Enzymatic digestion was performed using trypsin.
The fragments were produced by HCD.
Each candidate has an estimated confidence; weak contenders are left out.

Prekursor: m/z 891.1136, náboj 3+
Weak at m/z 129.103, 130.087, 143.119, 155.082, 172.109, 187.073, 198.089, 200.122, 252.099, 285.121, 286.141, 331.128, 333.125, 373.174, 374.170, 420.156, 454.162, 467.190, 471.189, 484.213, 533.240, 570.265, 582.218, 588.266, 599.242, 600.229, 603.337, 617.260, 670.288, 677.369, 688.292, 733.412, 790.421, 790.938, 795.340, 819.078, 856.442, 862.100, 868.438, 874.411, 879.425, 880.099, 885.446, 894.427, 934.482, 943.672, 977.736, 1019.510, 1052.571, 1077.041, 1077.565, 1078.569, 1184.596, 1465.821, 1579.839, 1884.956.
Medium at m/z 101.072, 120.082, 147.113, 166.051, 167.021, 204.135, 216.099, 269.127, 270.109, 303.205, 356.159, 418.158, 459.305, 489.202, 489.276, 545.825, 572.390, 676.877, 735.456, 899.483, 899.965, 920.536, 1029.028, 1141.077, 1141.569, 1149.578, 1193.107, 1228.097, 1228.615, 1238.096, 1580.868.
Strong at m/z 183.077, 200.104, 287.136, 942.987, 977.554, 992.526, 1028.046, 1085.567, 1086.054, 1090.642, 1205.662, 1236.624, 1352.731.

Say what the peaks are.
- 147.113: y1
- 204.135: y2
- 303.205: y3
- 459.305: y4
- 572.390: y5
- 735.456: y6
- 920.536: y8
- 977.554: y9
- 489.276: y9++
- 1090.642: y10
- 545.825: y10++
- 1205.662: y11
- 603.337: y11++
- 1352.731: y12
- 676.877: y12++
- 1465.821: y13
- 733.412: y13++
- 1579.839: y14
- 790.421: y14++
- 899.483: y16++
- 1884.956: y17
- 942.987: y17++
- 992.526: y18++
- 1028.046: y19++
- 1085.567: y20++
- 1149.578: y21++
- 1193.107: y22++
- 1236.624: y23++
- 200.104: b2
- 287.136: b3
- 374.170: b4
- 617.260: b6
- 688.292: b7
- 129.103: y1-H2O
- 130.087: y1-NH3
- 934.482: y17-NH3++
- 1019.510: y19-NH3++
- 1077.041: y20-NH3++
- 1141.077: y21-NH3++
- 1184.596: y22-NH3++
- 1228.097: y23-NH3++
- 183.077: b2-NH3
- 269.127: b3-H2O
- 270.109: b3-NH3
- 356.159: b4-H2O
- 484.213: b5-H2O
- 599.242: b6-H2O
- 600.229: b6-NH3
- 670.288: b7-H2O
- 172.109: a2
- 885.446: prec-NH3+++
- 187.073: internal DA
- 198.089: internal QS-H2O
- 216.099: internal QS
- 286.141: internal DAV
- 331.128: internal SQD
- 333.125: internal SMN
- 373.174: internal DAVS
- 418.158: internal SSQD
- 420.156: internal SSMN
- 101.072: imm. Q
- 120.082: imm. F
- 1141.569: y21-NH3++ isotope

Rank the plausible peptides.
AQSSQDAVSSMNLFDLGGQYLRVGK (99%)

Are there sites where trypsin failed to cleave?
1 left uncut: after R22.

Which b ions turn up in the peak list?
b2, b3, b4, b6 and b7.

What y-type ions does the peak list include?
y1, y2, y3, y4, y5, y6, y8, y9, y10, y11, y12, y13, y14, y16, y17, y18, y19, y20, y21, y22 and y23.